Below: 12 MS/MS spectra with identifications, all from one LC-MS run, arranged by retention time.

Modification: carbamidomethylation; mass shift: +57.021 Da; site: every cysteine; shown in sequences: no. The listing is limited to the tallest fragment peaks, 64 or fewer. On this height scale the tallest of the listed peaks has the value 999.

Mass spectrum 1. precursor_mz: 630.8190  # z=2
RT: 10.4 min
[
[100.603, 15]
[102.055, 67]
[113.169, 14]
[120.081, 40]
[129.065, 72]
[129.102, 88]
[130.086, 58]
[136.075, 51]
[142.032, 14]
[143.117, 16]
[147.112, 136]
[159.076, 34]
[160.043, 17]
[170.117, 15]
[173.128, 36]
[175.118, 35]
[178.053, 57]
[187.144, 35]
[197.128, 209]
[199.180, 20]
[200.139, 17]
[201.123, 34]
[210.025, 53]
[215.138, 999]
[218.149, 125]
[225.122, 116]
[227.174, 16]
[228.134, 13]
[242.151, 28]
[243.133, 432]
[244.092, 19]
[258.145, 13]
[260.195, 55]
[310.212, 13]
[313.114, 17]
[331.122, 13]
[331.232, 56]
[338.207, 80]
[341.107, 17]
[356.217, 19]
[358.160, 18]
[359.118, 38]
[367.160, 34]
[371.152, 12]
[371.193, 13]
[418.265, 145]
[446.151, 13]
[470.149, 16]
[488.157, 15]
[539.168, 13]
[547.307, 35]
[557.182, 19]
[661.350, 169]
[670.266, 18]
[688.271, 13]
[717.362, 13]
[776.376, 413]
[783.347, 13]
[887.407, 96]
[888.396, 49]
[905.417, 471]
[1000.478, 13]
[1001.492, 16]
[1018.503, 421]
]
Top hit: EILEDNESLAK [confident, 99%]
Precursor neutral mass: 1259.623 Da
Order not shown by the fragments: E1-I2
Labelled peaks:
mz,ion
147.11,y_1
218.15,y_2
331.23,y_3
418.27,y_4
547.31,y_5
661.35,y_6
776.38,y_7
905.42,y_8
1018.50,y_9
243.13,b_2
356.22,b_3
129.10,y_1-H2O
130.09,y_1-NH3
200.14,y_2-H2O
201.12,y_2-NH3
887.41,y_8-H2O
888.40,y_8-NH3
225.12,b_2-H2O
338.21,b_3-H2O
102.06,a_1
215.14,a_2
199.18,int. IL-CO
227.17,int. IL
244.09,int. NE
313.11,int. NES-H2O
331.12,int. NES
341.11,int. EDN-H2O
358.16,int. LED
359.12,int. EDN
446.15,int. DNES
488.16,int. EDNE

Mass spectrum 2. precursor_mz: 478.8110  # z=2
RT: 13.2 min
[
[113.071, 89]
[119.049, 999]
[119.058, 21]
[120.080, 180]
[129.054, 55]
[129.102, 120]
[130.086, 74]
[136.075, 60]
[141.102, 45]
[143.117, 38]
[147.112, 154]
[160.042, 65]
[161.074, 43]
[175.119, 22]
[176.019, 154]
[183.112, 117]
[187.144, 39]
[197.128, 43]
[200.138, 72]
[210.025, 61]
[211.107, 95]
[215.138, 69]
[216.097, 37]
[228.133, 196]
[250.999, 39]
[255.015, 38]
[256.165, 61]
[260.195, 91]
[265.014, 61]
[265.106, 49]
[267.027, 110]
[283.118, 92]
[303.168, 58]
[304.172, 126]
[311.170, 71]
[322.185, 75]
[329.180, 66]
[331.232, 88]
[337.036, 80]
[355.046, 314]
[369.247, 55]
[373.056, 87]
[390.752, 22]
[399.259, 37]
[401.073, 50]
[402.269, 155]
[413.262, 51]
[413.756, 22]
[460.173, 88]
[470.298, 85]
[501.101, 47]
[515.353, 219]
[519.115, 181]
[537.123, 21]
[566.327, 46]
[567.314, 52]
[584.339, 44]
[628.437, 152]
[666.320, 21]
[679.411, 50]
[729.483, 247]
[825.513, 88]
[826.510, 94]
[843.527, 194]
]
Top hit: INTLIAAIK [confident, 99%]
Precursor neutral mass: 955.607 Da
Order not shown by the fragments: none
Labelled peaks:
mz,ion
147.11,y_1
260.20,y_2
331.23,y_3
402.27,y_4
515.35,y_5
628.44,y_6
729.48,y_7
843.53,y_8
228.13,b_2
329.18,b_3
129.10,y_1-H2O
130.09,y_1-NH3
825.51,y_8-H2O
413.26,y_8-H2O++
413.76,y_8-NH3++
211.11,b_2-NH3
311.17,b_3-H2O
679.41,b_7-H2O
200.14,a_2
470.30,prec-NH3++
256.17,int. IAA
369.25,int. LIAA
399.26,int. TLIA
826.51,y_8-H2O isotope

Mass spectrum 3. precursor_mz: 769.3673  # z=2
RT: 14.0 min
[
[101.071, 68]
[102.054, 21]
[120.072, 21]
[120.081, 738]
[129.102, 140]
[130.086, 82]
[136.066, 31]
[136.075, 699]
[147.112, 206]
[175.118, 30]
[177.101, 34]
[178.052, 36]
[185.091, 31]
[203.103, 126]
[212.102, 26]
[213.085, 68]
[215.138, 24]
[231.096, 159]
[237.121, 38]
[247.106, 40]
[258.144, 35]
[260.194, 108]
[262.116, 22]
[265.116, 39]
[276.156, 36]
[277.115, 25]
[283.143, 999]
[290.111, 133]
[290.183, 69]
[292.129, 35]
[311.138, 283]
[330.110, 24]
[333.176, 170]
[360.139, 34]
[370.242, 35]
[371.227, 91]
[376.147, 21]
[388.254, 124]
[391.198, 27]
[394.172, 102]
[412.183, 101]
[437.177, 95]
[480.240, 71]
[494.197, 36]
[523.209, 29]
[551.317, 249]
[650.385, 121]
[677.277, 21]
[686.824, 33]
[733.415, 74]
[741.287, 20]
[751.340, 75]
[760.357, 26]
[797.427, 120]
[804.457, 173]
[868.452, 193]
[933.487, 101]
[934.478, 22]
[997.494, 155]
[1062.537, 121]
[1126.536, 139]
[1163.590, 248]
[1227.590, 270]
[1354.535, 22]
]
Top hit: FYTEEAM[Oxidation]VYQLK [confident, 99%]
Precursor neutral mass: 1536.720 Da
Order not shown by the fragments: F1-Y2
Labelled peaks:
mz,ion
147.11,y_1
260.19,y_2
388.25,y_3
551.32,y_4
650.39,y_5
797.43,y_6
868.45,y_7
997.49,y_8
1126.54,y_9
1227.59,y_10
311.14,b_2
412.18,b_3
129.10,y_1-H2O
130.09,y_1-NH3
370.24,y_3-H2O
371.23,y_3-NH3
804.46,y_7-CH4SO
1062.54,y_9-CH4SO
1163.59,y_10-CH4SO
686.82,y_11-H2O++
394.17,b_3-H2O
523.21,b_4-H2O
283.14,a_2
760.36,prec-H2O++
203.10,int. TE-CO
213.09,int. TE-H2O
231.10,int. TE
237.12,int. YT-CO
247.11,int. YT-H2O
265.12,int. YT
292.13,int. YQ
360.14,int. TEE
391.20,int. VYQ
101.07,immonium Q
102.05,immonium E
120.08,immonium F
136.08,immonium Y

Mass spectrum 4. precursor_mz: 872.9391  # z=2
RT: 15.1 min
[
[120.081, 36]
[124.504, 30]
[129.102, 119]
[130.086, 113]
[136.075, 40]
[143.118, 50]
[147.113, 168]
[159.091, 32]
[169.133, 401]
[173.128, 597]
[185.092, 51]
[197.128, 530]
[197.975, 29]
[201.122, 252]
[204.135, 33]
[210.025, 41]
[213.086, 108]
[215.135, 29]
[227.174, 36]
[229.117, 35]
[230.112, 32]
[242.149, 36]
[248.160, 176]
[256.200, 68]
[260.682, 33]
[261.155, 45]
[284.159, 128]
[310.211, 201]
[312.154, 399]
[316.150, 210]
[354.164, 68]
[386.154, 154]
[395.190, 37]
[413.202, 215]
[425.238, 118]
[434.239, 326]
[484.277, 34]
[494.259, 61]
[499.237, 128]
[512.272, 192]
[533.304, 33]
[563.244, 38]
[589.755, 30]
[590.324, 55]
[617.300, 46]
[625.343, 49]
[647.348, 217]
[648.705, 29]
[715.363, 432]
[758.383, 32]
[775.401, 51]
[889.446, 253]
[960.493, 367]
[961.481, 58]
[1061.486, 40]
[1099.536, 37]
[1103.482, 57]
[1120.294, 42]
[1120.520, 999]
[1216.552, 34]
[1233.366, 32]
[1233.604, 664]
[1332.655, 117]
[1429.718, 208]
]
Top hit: SIDPVICANQGGVWTK [confident, 99%]
Precursor neutral mass: 1743.864 Da
Order not shown by the fragments: S1-I2
Labelled peaks:
mz,ion
147.11,y_1
248.16,y_2
434.24,y_3
533.30,y_4
590.32,y_5
647.35,y_6
775.40,y_7
889.45,y_8
960.49,y_9
1120.52,y_10
1233.60,y_11
617.30,y_11++
1332.66,y_12
1429.72,y_13
715.36,y_13++
201.12,b_2
316.15,b_3
413.20,b_4
512.27,b_5
625.34,b_6
129.10,y_1-H2O
130.09,y_1-NH3
758.38,y_7-NH3
1103.48,y_10-NH3
395.19,b_4-H2O
494.26,b_5-H2O
173.13,a_2
484.28,a_5
169.13,int. PV-CO
185.09,int. DP-CO
197.13,int. PV
213.09,int. DP
229.12,int. ID
310.21,int. PVI
312.15,int. DPV
425.24,int. IDPV
159.09,immonium W

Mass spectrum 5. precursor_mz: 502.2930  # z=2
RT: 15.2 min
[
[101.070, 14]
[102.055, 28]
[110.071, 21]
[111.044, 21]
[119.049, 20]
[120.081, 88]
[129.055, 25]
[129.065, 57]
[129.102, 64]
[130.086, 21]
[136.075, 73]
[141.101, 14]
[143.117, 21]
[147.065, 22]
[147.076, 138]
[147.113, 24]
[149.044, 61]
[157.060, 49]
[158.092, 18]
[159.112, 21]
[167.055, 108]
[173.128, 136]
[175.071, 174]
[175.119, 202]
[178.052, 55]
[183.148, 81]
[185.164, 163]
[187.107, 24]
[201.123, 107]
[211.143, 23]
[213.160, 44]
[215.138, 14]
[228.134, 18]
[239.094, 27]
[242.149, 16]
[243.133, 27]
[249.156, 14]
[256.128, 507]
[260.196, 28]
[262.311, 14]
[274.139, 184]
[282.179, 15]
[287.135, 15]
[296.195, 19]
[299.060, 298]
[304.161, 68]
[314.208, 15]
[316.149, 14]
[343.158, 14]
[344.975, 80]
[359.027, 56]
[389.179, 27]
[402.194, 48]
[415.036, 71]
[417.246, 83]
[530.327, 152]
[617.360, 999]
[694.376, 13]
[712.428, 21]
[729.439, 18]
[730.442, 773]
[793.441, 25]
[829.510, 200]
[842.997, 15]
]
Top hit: SSVISLLER [confident, 99%]
Precursor neutral mass: 1002.571 Da
Order not shown by the fragments: none
Labelled peaks:
mz,ion
175.12,y_1
304.16,y_2
417.25,y_3
530.33,y_4
617.36,y_5
730.44,y_6
829.51,y_7
175.07,b_2
274.14,b_3
158.09,y_1-NH3
287.14,y_2-NH3
712.43,y_6-H2O
157.06,b_2-H2O
256.13,b_3-H2O
147.08,a_2
159.11,int. SV-CO
173.13,int. IS-CO
185.16,int. VI-CO
187.11,int. SV
201.12,int. IS
213.16,int. VI
215.14,int. LE-CO
243.13,int. LE
296.20,int. ISL-H2O
314.21,int. ISL
102.06,immonium E

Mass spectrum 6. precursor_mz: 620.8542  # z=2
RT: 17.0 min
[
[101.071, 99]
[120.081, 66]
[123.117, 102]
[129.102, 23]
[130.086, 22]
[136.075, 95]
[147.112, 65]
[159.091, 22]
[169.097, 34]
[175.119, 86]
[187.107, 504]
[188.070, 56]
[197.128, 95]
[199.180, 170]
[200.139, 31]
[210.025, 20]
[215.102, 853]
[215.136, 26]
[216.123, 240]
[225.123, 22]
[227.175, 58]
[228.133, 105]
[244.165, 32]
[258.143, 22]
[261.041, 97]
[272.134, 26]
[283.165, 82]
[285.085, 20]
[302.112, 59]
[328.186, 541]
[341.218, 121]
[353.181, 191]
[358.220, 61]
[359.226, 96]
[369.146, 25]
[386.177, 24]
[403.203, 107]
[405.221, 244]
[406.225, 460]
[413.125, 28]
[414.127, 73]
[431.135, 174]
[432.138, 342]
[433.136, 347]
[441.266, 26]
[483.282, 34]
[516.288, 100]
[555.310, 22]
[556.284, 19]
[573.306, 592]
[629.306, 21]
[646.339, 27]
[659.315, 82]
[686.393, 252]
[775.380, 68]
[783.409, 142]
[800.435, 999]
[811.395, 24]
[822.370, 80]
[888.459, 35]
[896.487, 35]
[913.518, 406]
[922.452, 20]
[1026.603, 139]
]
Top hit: DVLINLGLNNR [confident, 99%]
Precursor neutral mass: 1239.694 Da
Order not shown by the fragments: D1-V2
Labelled peaks:
mz,ion
175.12,y_1
403.20,y_3
516.29,y_4
573.31,y_5
686.39,y_6
800.44,y_7
913.52,y_8
1026.60,y_9
215.10,b_2
328.19,b_3
441.27,b_4
555.31,b_5
272.13,y_2-NH3
386.18,y_3-NH3
556.28,y_5-NH3
783.41,y_7-NH3
896.49,y_8-NH3
187.11,a_2
199.18,int. LI-CO
200.14,int. IN-CO
227.18,int. LI
228.13,int. IN
341.22,int. LIN

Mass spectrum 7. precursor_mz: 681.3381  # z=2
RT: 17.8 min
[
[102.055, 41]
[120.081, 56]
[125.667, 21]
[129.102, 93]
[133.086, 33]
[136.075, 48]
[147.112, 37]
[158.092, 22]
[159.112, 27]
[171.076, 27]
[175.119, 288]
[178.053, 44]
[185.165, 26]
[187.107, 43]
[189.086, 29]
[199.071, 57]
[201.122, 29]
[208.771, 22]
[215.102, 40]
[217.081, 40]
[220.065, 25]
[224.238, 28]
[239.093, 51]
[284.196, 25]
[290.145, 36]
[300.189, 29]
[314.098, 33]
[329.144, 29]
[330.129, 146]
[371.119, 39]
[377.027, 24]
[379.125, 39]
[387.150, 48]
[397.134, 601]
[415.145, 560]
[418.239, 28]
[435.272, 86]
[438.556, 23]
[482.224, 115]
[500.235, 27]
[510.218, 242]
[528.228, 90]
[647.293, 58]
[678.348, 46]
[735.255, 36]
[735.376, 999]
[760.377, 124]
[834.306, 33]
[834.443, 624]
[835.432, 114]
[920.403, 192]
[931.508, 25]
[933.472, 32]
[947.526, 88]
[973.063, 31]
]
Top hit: [Gln->pyro-Glu]-QSDTLVGNEFIR [confident, 99%]
Precursor neutral mass: 1360.662 Da
Order not shown by the fragments: Q1-S2, N8-E9, F10-I11
Labelled peaks:
mz,ion
175.12,y_1
435.27,y_3
678.35,y_5
735.38,y_6
834.44,y_7
947.53,y_8
199.07,b_2
314.10,b_3
415.15,b_4
528.23,b_5
158.09,y_1-NH3
418.24,y_3-NH3
397.13,b_4-H2O
510.22,b_5-H2O
171.08,a_2
387.15,a_4
500.24,a_5
189.09,int. DT-CO
217.08,int. DT
102.06,immonium E
120.08,immonium F

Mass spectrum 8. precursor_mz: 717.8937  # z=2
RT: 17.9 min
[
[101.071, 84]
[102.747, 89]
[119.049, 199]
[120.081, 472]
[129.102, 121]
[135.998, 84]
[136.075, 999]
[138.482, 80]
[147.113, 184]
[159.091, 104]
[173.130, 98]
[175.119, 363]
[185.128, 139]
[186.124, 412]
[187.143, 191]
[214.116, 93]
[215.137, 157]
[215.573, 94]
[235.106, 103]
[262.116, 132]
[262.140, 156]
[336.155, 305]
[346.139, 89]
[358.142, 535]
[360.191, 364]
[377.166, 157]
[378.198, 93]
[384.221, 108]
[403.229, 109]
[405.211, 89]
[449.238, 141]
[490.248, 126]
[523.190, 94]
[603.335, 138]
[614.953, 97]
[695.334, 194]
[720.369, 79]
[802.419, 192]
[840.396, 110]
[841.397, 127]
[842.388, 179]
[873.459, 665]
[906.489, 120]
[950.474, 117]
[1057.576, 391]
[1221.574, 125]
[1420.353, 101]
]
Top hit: LTYAIAQALIDDK [confident, 99%]
Precursor neutral mass: 1433.773 Da
Order not shown by the fragments: L1-T2, Q7-A8
Labelled peaks:
mz,ion
147.11,y_1
262.14,y_2
377.17,y_3
490.25,y_4
603.34,y_5
802.42,y_7
873.46,y_8
1057.58,y_10
215.14,b_2
378.20,b_3
449.24,b_4
129.10,y_1-H2O
360.19,b_3-H2O
187.14,a_2
185.13,int. AI
235.11,int. YA
336.16,int. TYA
384.22,int. AIAQ
101.07,immonium Q
136.08,immonium Y

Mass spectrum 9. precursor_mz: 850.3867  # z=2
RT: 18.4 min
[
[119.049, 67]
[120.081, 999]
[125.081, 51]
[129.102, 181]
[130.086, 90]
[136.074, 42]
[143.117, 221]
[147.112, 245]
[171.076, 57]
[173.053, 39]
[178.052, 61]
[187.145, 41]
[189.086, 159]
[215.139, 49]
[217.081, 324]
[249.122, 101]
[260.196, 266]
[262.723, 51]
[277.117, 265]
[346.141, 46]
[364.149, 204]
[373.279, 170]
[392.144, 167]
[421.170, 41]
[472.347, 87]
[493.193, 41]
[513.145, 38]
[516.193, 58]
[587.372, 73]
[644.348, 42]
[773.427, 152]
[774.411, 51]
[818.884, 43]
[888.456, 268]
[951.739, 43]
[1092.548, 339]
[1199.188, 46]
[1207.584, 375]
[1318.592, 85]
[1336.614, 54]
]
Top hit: TDFEDGFDADDVIIK [confident, 99%]
Precursor neutral mass: 1698.759 Da
Order not shown by the fragments: T1-D2, G6-F7, A9-D10
Labelled peaks:
mz,ion
147.11,y_1
260.20,y_2
373.28,y_3
472.35,y_4
587.37,y_5
773.43,y_7
888.46,y_8
1092.55,y_10
1207.58,y_11
1336.61,y_12
217.08,b_2
364.15,b_3
493.19,b_4
129.10,y_1-H2O
130.09,y_1-NH3
1318.59,y_12-H2O
346.14,b_3-H2O
189.09,a_2
173.05,int. DG
249.12,int. FE-CO
277.12,int. FE
392.14,int. DFE
120.08,immonium F

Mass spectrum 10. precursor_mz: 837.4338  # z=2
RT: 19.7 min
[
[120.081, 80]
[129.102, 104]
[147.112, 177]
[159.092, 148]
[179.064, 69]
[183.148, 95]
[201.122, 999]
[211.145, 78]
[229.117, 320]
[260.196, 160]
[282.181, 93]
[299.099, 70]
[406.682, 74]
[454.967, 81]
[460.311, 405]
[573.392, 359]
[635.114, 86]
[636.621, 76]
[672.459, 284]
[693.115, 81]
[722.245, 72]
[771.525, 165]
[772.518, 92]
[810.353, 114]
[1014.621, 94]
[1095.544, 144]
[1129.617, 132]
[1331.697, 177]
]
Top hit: DLNSDDNEVVISILK [confident, 99%]
Precursor neutral mass: 1672.853 Da
Order not shown by the fragments: D1-L2, S4-D6, N7-E8, S12-I13
Labelled peaks:
mz,ion
147.11,y_1
260.20,y_2
460.31,y_4
573.39,y_5
672.46,y_6
771.53,y_7
1014.62,y_9
1331.70,y_12
229.12,b_2
129.10,y_1-H2O
201.12,a_2

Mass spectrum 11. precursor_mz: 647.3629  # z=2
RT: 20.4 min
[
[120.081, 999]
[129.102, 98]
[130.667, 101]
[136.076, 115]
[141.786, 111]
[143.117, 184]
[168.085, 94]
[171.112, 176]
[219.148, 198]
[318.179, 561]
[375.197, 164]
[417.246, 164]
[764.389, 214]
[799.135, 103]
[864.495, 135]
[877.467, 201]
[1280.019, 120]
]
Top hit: GIFVIEFIGNGK [fairly confident, 90%]
Precursor neutral mass: 1292.711 Da
Order not shown by the fragments: G1-I2, E6-I8, G9-K12
Labelled peaks:
mz,ion
375.20,y_4
764.39,y_7
877.47,y_8
171.11,b_2
318.18,b_3
417.25,b_4
129.10,y_1-H2O
143.12,a_2
120.08,immonium F

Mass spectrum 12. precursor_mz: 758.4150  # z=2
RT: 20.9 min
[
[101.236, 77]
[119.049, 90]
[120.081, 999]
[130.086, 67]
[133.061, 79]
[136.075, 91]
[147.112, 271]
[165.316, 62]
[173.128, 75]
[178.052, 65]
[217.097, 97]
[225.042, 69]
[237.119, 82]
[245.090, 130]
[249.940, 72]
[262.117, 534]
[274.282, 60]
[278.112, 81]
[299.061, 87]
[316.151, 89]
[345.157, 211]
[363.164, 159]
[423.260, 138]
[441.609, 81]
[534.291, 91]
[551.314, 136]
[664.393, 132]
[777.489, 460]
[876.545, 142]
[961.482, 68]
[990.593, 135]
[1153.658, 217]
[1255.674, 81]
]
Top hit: FNTYNVLLQYIK [confident, 99%]
Precursor neutral mass: 1514.815 Da
Order not shown by the fragments: F1-N2, Y10-I11
Labelled peaks:
mz,ion
147.11,y_1
423.26,y_3
551.31,y_4
664.39,y_5
777.49,y_6
876.55,y_7
990.59,y_8
1153.66,y_9
262.12,b_2
363.16,b_3
130.09,y_1-NH3
534.29,y_4-NH3
245.09,b_2-NH3
345.16,b_3-H2O
278.11,int. YN
120.08,immonium F
136.08,immonium Y

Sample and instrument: The study covers Dictyostelium discoideum and Salmonella enterica subsp. enterica serovar Typhimurium str. 14028S. Experimental condition: fraction: gel slice 1. Proteins were cut into peptides with trypsin. Data were collected with HCD fragmentation on Q Exactive.